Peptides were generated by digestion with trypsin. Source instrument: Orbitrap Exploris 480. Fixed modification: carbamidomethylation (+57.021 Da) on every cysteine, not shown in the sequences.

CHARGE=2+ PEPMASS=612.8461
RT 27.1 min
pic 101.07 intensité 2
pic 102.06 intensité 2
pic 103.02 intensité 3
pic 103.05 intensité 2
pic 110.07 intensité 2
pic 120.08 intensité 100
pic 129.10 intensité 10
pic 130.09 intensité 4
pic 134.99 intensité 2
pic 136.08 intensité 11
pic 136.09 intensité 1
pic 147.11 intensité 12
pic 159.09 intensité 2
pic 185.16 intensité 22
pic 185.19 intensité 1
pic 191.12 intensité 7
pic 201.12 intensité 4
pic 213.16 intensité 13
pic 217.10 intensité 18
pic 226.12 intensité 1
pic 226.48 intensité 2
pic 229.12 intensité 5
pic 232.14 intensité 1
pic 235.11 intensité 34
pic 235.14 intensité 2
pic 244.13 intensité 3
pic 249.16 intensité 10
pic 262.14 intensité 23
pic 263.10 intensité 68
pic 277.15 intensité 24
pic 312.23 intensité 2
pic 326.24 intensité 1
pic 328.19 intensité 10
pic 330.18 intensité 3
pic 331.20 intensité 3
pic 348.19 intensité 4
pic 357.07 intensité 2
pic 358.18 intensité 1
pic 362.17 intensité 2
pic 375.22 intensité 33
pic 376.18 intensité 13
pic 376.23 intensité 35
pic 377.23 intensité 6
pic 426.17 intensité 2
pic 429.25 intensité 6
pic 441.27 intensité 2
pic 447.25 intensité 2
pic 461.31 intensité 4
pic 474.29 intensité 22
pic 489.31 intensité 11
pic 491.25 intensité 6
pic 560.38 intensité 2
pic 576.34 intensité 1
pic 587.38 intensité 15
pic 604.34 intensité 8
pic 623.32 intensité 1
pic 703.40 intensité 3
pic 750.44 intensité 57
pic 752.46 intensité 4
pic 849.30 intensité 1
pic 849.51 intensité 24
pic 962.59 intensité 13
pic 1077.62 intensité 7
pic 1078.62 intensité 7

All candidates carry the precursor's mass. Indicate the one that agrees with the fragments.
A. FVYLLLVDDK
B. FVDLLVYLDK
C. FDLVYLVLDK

Answer: C
Matched b and y ions by option: 3 for A, 6 for B and 10 for C.

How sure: 99%
Annotated peaks: imm(F) (120.08), y1-H2O (129.10), y1-NH3 (130.09), imm(Y) (136.08), y1 (147.11), int(LV-CO) (185.16), int(DL-CO) (201.12), int(LV) (213.16), int(DL) (229.12), a2 (235.11), y2-H2O (244.13), int(YL-CO) (249.16), y2 (262.14), b2 (263.10), int(YL) (277.15), int(LVL) (326.24), int(DLV) (328.19), b3-H2O (358.18), y3 (375.22), int(LVLD) (441.27), y4 (474.29), int(LVYL) (489.31), int(DLVY) (491.25), y5 (587.38), precursor-NH3²⁺ (604.34), y6 (750.44), y7 (849.51), y8 (962.59), y9 (1077.62), y9 13C (1078.62)